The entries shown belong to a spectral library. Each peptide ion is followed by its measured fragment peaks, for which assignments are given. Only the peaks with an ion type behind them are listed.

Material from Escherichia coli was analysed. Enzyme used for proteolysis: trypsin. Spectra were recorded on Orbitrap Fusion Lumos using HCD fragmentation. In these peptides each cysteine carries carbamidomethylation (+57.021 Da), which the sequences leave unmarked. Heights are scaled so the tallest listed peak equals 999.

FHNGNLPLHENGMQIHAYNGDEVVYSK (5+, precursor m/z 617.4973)
234.146 179 <y2>
248.643 101 <y4^2>
285.136 202 <b2>
298.177 100 <y5^2>
397.210 501 <y3>
496.279 999 <y4>
570.244 58 <b5>
595.347 385 <y5>
613.895 83 <precursor-18^5>
613.964 40 <b16^3>
614.095 180 <precursor-17^5>
614.296 121 <precursor-17^5+i>
614.496 90 <precursor-17^5+2i>
637.643 40 <b17^3>
637.978 66 <b17^3+i>
665.820 122 <b12^2>
683.329 61 <b6>
691.998 106 <b18^3>
692.332 149 <b18^3+i>
706.379 54 <y6-18>
724.391 208 <y6>
730.013 172 <b19^3>
731.341 61 <b13^2>
749.020 271 <b20^3>
787.362 513 <b21^3>
795.372 57 <b14^2>
801.049 106 <y21^3>
801.383 172 <y21^3+i>
830.377 913 <b22^3>
839.417 50 <y7>
863.400 157 <b23^3>
1245.058 49 <b22^2>
1245.562 85 <b22^2+i>
ID confidence: secure, 99%